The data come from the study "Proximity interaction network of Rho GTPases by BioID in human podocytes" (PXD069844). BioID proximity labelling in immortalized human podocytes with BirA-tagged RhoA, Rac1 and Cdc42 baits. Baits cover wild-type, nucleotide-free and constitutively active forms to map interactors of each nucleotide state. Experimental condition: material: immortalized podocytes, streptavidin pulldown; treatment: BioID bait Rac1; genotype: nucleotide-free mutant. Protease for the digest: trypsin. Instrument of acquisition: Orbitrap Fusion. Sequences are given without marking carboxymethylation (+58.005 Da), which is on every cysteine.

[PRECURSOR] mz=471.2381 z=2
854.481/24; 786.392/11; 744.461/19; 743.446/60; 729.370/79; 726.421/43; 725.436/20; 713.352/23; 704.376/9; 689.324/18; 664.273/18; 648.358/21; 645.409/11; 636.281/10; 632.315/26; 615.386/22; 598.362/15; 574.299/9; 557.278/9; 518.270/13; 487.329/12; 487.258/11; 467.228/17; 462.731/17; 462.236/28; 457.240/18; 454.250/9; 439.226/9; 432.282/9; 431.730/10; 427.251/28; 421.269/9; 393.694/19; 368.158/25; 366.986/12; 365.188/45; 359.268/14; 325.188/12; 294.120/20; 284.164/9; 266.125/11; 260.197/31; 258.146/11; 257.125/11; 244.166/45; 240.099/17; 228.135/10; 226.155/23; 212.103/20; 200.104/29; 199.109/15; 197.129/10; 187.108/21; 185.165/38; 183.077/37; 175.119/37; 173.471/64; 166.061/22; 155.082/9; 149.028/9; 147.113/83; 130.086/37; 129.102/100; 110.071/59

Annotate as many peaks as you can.
110.071 imm(H)
129.102 y1-H2O
130.086 y1-NH3
147.113 y1
166.061 b1
260.197 y2
266.125 a2
294.120 b2
432.282 y4
462.236 precursor-H2O^2
462.731 precursor-NH3^2
648.358 y6
664.273 b6-H2O

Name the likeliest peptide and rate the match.
[Formyl]-HQSETALK
Probability: 0.90

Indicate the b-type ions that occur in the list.
b1 and b2.

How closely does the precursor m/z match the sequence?
We calculate m/z 471.2380, so the error is +0.3 ppm.